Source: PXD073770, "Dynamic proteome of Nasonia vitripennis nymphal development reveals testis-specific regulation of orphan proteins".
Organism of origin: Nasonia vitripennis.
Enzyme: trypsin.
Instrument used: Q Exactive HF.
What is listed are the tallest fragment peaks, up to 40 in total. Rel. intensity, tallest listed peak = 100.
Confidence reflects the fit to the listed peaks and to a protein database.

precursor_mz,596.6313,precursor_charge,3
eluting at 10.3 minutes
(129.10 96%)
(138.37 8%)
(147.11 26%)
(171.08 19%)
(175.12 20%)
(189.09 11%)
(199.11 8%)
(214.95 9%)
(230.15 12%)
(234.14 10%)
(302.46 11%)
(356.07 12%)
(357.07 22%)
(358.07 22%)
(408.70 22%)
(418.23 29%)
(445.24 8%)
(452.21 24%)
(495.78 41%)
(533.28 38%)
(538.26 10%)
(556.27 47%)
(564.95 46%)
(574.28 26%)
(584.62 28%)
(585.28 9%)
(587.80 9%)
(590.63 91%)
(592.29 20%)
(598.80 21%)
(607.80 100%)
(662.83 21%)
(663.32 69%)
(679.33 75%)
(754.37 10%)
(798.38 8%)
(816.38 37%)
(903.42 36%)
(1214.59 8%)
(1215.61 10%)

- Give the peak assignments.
  y1-H2O at 129.10 | y1 at 147.11 | a2 at 189.09 | PT internal at 199.11 | TK internal at 230.15 | y2 at 234.14 | y8(2+) at 408.70 | y4 at 418.23 | STKQ internal at 445.24 | y9(2+) at 452.21 | b5-H2O at 556.27 | b5 at 574.28 | precursor-H2O(3+) at 590.63 | y6 at 592.29 | b11(2+) at 598.80 | y12(2+) at 607.80 | y13-H2O(2+) at 662.83 | y13-NH3(2+) at 663.32 | y7 at 679.33 | b7-H2O at 754.37 | y8-H2O at 798.38 | y8 at 816.38 | y9 at 903.42 | y12 at 1214.59

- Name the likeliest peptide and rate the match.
  1. ESTKQPTISHSSSPSSK [99%]